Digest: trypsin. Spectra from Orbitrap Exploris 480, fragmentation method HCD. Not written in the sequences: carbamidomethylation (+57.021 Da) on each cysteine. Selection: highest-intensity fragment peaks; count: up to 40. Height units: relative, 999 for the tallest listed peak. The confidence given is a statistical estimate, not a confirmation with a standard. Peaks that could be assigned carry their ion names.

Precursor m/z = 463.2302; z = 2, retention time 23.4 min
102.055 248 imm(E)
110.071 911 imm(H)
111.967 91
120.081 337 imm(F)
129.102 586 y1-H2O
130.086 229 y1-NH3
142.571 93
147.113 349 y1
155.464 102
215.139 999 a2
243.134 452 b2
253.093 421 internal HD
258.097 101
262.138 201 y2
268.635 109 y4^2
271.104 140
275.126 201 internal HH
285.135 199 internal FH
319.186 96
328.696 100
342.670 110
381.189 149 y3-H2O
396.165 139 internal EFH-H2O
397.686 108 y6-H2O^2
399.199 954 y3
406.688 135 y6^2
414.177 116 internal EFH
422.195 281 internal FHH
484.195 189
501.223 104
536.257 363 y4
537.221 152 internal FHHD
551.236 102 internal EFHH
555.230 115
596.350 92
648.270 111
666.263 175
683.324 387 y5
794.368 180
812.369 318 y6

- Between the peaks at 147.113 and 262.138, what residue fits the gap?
  The step is 115.025; aspartate (D) has residue mass 115.027 and matches it.

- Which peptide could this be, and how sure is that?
  1) LEFHHDK (confident)

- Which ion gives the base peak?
  Peak at m/z 215.139, assigned a2: the first 2 residues (LE), charge 1+, minus CO.